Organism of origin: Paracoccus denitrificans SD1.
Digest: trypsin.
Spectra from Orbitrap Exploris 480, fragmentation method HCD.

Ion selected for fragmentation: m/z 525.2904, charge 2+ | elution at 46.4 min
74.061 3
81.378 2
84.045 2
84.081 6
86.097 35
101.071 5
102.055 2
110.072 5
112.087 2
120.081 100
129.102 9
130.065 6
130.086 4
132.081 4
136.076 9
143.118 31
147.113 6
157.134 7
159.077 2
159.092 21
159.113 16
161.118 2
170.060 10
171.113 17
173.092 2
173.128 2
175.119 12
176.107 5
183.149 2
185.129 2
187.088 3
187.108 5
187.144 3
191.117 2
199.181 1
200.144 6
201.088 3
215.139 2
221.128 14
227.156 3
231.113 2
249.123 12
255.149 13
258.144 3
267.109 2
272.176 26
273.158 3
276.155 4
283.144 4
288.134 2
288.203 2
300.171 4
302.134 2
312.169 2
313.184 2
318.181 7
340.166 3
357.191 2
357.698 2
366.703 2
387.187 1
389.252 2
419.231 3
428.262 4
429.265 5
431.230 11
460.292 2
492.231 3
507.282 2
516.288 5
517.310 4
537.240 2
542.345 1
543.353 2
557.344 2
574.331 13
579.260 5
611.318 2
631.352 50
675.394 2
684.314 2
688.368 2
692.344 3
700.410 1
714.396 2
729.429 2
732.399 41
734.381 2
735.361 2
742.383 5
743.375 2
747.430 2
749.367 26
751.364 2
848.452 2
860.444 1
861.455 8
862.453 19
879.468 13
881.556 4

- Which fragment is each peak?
  - y1, 175.119
- y2, 288.203
- y3, 389.252
- y4, 460.292
- y5, 517.310
- y6, 574.331
- y7, 631.352
- y8, 732.399
- y8++, 366.703
- y9, 879.468
- b2, 171.113
- b3, 318.181
- b4, 419.231
- y8-H2O, 714.396
- y8-H2O++, 357.698
- y9-H2O, 861.455
- y9-H2O++, 431.230
- b3-H2O, 300.171
- a2, 143.118
- precursor-H2O++, 516.288
- TG internal, 159.077
- AT internal, 173.092
- TI-CO internal, 187.144
- TI internal, 215.139
- FT-CO internal, 221.128
- FT-H2O internal, 231.113
- FT internal, 249.123
- immonium T, 74.061
- immonium L/I, 86.097
- immonium R-NH3, 112.087
- immonium F, 120.081

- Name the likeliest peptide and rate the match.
  GLFTGGGATIR - almost certain, 99%

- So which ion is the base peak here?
  What appears at m/z 120.081 is immonium F, namely the immonium ion of phenylalanine.

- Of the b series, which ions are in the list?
  b2, b3 and b4.

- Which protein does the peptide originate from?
  Enoyl-CoA hydratase/isomerase (Pden_2560, A1B553), residues 145 to 155.